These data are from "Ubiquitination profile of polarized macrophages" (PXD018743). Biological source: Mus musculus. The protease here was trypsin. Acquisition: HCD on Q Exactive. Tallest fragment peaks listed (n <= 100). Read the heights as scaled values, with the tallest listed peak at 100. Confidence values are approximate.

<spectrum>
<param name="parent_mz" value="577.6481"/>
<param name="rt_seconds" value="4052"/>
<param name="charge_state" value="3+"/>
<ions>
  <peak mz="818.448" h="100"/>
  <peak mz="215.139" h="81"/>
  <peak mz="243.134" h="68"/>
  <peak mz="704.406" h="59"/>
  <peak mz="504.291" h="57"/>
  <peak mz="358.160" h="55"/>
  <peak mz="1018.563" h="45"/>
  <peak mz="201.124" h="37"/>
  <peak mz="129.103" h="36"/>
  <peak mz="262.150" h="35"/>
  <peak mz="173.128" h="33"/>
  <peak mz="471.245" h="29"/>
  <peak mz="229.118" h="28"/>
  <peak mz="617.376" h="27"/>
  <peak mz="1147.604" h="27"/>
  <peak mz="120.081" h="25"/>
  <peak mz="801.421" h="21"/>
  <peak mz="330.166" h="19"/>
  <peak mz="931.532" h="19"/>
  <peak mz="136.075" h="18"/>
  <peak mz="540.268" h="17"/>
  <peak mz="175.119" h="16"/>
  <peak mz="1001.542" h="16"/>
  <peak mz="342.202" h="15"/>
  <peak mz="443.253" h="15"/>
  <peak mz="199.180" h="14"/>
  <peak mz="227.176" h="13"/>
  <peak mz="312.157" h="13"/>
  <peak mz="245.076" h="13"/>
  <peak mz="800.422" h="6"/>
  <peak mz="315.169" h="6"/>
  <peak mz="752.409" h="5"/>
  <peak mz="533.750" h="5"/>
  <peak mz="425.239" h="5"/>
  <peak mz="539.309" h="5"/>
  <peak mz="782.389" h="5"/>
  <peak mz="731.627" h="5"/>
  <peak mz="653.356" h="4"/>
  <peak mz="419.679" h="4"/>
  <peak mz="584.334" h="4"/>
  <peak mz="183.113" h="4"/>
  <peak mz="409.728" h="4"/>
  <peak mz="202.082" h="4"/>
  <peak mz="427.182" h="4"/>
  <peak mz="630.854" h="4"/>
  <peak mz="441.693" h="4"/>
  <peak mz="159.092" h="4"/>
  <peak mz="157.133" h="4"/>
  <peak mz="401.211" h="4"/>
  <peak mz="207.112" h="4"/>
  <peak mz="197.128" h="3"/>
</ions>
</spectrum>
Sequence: LEDILESINSIK[GG]SR (confidence 99%)
PTMs: a diglycine remnant of ubiquitin on K12 | Theoretical neutral mass: 1729.9210 Da | Bond coverage: 12 of 13 | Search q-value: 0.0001 | Protein match: Transmembrane emp24 domain-containing protein 5 (Tmed5, Q9CXE7)
Explained peaks: 175.119 (y1+); 262.150 (y2+); 504.291 (y3+); 617.376 (y4+); 704.406 (y5+); 818.448 (y6+); 409.728 (y6++); 931.532 (y7+); 1018.563 (y8+); 1147.604 (y9+); 630.854 (y10++); 243.134 (b2+); 358.160 (b3+); 471.245 (b4+); 584.334 (b5+); 801.421 (y6-NH3+); 401.211 (y6-NH3++); 1001.542 (y8-NH3+); 782.389 (b7-H2O+); 215.139 (a2+); 330.166 (a3+); 443.253 (a4+); 173.128 (int SI-CO); 183.113 (int SI-H2O); 199.180 (int IL-CO); 201.124 (int SI); 202.082 (int NS); 227.176 (int IL); 229.118 (int DI); 245.076 (int ED); 315.169 (int SIN); 342.202 (int DIL)